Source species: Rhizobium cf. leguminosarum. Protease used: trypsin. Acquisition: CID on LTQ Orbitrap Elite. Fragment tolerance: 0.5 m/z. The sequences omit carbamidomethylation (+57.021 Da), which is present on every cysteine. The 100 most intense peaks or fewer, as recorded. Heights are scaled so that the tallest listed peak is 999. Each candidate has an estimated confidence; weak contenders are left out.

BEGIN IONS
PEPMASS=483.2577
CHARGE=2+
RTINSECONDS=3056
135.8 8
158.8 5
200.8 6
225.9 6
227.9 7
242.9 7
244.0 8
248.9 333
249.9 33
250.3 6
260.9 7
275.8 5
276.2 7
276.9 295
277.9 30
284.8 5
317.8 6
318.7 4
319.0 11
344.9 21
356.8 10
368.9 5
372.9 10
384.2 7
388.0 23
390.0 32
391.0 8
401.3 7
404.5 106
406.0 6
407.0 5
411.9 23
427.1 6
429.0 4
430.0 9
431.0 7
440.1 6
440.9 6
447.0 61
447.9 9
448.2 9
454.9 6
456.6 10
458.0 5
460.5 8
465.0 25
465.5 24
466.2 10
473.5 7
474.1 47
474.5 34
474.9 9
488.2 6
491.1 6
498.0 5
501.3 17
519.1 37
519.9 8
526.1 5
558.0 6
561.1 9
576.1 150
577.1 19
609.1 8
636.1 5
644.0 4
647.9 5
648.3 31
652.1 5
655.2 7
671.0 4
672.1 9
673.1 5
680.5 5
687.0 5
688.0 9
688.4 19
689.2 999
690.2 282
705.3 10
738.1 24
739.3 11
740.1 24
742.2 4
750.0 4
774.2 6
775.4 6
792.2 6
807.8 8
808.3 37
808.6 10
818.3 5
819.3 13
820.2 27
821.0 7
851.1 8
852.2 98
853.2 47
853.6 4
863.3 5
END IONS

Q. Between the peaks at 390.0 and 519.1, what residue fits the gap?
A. Gap of 129.1 observed, consistent with residue mass 129.0 for glutamate (E).

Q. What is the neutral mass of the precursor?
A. (m/z − 1.00728) × 2 = 964.501 Da.

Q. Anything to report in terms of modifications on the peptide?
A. Nope.

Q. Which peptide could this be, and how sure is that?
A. {"IYLEWNK": "99%"}

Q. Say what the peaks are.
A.
mz,ion
447.0,y3
576.1,y4
689.2,y5
344.9,y5(2+)
852.2,y6
276.9,b2
390.0,b3
519.1,b4
248.9,a2
474.1,precursor-18(2+)
391.0,b3 isotope
447.9,y3 isotope
577.1,y4 isotope
690.2,y5 isotope
853.2,y6 isotope

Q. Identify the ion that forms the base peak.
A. m/z 689.2 is identified as y5, representing the last 5 residues (LEWNK), charge 1+.